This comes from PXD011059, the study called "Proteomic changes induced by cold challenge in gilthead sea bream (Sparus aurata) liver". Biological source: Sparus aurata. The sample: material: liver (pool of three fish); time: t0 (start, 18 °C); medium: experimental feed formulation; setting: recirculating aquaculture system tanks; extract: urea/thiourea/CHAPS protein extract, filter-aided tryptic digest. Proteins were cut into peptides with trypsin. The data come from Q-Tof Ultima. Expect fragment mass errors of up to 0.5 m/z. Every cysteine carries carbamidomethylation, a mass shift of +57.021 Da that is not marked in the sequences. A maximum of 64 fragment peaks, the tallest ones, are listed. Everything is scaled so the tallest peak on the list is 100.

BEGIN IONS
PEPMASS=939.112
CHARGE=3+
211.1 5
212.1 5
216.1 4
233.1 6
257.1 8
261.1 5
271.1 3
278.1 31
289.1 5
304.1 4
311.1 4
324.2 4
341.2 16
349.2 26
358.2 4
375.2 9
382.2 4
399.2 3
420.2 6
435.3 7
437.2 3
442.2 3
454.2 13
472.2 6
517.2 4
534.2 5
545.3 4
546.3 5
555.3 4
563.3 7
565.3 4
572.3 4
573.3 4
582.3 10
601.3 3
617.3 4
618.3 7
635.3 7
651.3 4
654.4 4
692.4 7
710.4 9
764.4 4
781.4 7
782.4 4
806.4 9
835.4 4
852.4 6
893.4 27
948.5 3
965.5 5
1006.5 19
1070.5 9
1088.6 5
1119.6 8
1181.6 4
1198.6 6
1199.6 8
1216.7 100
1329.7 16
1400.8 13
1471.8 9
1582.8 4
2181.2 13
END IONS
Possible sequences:
#1 YNAANTPNELQQAALPLLSNEQCKK | 99%
PTMs: only the fixed ones
Explained intensity: 64%
Cleavages seen: 17 of 24
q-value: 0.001
Neutral mass: 2814.314 Da
What each peak is:
- 435.3: y3 +CKK
- 563.3: y4 +Q
- 692.4: y5 +E
- 806.4: y6 +N
- 893.4: y7 +S
- 1006.5: y8 +L
- 1119.6: y9 +L
- 1216.7: y10 +P
- 1329.7: y11 +L
- 1400.8: y12 +A
- 1471.8: y13 +A
- 2181.2: y19
- 278.1: b2 +YN
- 349.2: b3 +A
- 420.2: b4 +A
- 534.2: b5 +N
- 635.3: b6 +T
- 1088.6: b10
- 257.1: y2-H2O
- 545.3: y4-H2O
- 546.3: y4-NH3
- 261.1: b2-NH3
- 517.2: b5-NH3
- 617.3: b6-H2O
- 618.3: b6-NH3
- 1070.5: b10-H2O